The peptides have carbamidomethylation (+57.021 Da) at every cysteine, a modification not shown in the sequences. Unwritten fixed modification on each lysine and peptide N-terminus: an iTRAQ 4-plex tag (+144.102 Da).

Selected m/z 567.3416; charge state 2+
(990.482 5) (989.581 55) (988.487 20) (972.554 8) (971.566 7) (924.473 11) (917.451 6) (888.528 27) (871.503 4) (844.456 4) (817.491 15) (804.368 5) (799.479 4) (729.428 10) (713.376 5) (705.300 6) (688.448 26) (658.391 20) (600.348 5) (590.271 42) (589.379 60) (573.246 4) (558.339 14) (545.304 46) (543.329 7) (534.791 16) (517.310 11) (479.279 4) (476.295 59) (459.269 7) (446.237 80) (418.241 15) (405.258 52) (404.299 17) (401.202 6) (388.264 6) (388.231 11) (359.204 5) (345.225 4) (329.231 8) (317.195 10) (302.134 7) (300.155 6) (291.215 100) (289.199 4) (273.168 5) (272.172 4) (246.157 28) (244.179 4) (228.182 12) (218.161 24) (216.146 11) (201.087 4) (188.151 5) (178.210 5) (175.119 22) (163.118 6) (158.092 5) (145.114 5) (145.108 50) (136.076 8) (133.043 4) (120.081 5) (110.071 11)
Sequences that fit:
1) TAEVLANK, very high, 99%
Modified residues: only the fixed ones
Chemical formula: C44[13C]6H88N12[15N]2O15
Monoisotopic mass: 1132.6696 Da
Precursor mass error: -0.8 ppm
Bonds covered: 7 of 7
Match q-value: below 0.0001
Residues whose order the peaks leave open: none
Explained peaks: tag ion 145.108, internal AE 201.087, a1 218.161, b1 246.157, a2 289.199, y1 291.215, internal AEV 300.155, b2 317.195, y2-NH3 388.231, y2 405.258, a3 418.241, b3 446.237, y3-NH3 459.269, y3 476.295, a4 517.310, b4 545.304, precursor-H2O(2+) 558.339, y4 589.379, b5 658.391, y5 688.448, b6 729.428, y6-H2O 799.479, y6 817.491, y7-NH3 871.503, y7 888.528

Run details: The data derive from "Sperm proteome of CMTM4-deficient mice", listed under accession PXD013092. Sample: Mus musculus. Experimental condition: material: sperm; itraq mix: Cmtm4 knockout and wild type. Cleavage enzyme: trypsin. Which instrument? Q Exactive.